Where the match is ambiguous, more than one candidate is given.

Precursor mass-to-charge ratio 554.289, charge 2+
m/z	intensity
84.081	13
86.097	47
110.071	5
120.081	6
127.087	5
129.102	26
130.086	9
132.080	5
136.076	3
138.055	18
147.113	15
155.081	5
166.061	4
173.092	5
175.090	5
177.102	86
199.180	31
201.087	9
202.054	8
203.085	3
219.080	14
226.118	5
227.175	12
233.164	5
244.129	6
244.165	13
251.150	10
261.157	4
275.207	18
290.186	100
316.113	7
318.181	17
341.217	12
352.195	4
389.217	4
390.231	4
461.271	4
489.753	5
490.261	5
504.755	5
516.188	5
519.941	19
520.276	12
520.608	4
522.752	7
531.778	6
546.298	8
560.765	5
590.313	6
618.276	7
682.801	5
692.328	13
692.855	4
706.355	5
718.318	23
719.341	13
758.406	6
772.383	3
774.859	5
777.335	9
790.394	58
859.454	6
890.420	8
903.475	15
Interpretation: (cam)-FLAEEADKK
Posterior probability: 0.80
Alternatives: something else (0.20)
Ion assignments:
- 84.08: immonium K-NH3
- 86.10: immonium L/I
- 120.08: immonium F
- 129.10: y1-H2O
- 130.09: y1-NH3
- 147.11: y1
- 173.09: AE-CO internal
- 177.10: a1
- 201.09: AE internal
- 244.13: DK internal
- 275.21: y2
- 290.19: a2
- 316.11: EAD internal
- 318.18: b2
- 389.22: b3
- 390.23: y3
- 461.27: y4
- 590.31: y5
- 772.38: y7-H2O
- 790.39: y7
- 903.48: y8

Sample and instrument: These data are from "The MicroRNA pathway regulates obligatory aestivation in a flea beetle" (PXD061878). Sample organism: Psylliodes chrysocephalus. Sample conditions: material: whole body, adult females (pool of 4). Digestion was done with trypsin. Acquisition: HCD on Q Exactive.